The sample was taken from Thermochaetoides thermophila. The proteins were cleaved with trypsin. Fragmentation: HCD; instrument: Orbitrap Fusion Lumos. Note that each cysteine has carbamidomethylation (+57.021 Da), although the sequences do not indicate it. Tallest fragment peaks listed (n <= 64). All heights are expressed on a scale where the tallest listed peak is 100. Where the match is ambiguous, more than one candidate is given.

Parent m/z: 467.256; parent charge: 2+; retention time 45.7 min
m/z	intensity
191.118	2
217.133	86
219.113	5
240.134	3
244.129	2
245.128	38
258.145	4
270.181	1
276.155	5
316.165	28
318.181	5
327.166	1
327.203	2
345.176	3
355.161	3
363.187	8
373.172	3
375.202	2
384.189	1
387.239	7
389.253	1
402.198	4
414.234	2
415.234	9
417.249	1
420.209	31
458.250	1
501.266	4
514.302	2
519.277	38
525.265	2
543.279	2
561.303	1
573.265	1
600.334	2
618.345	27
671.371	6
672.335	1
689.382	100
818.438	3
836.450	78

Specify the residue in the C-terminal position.
Lysine (K)

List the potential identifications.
{"PFAVVGSEK": "99%"}

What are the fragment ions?
  276.155 y2
  363.187 y3
  420.209 y4
  519.277 y5
  618.345 y6
  689.382 y7
  836.450 y8
  245.128 b2
  316.165 b3
  415.234 b4
  514.302 b5
  258.145 y2-H2O
  345.176 y3-H2O
  402.198 y4-H2O
  501.266 y5-H2O
  600.334 y6-H2O
  671.371 y7-H2O
  818.438 y8-H2O
  217.133 a2
  387.239 a4
  458.250 prec-H2O^2
  191.118 int FA-CO
  219.113 int FA
  244.129 int VGS
  270.181 int AVV
  318.181 int FAV
  327.203 int AVVG
  373.172 int VGSE
  417.249 int FAVV